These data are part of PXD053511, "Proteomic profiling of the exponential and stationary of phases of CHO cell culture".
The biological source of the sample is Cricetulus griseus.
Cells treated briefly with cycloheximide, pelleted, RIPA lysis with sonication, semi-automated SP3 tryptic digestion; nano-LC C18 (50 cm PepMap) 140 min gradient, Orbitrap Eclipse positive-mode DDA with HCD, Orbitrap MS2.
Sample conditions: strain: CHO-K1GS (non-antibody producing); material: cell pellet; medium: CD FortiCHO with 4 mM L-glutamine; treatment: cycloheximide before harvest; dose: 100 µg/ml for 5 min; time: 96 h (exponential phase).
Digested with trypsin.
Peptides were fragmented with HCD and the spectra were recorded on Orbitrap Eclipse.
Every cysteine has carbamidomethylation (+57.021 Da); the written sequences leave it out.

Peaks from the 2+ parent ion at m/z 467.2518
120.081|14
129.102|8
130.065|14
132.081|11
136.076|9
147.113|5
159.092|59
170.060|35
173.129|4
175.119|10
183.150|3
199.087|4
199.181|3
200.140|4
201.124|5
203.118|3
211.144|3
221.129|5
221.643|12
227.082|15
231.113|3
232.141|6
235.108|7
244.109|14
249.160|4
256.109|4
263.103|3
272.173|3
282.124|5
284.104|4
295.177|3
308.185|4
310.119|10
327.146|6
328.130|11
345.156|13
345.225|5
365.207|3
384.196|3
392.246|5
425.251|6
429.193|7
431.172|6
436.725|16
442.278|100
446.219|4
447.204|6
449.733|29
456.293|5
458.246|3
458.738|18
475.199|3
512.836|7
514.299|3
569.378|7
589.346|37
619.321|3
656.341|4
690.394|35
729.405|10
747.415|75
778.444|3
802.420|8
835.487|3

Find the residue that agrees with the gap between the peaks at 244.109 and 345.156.
For a gap of 101.047, the match is threonine (T), with residue mass 101.048.

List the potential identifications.
1. WGTFPIGR, probability 99%

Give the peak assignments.
442.278 -> y4, 747.415 -> y7, 159.092 -> Imm-W, 589.346 -> y5, 690.394 -> y6, 458.738 -> prec-NH3^2, 120.081 -> Imm-F, 244.109 -> b2, 345.156 -> b3, 221.643 -> y4^2, 729.405 -> y7-H2O, 175.119 -> y1, 425.251 -> y4-NH3, 232.141 -> y2, 327.146 -> b3-H2O, 345.225 -> y3, 365.207 -> y7-H2O^2, 458.246 -> prec-H2O^2, 183.150 -> internal PI-CO, 295.177 -> y5^2, 211.144 -> internal PI

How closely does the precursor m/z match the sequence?
Referenced to the computed m/z of 467.2507, the error is +2.4 ppm.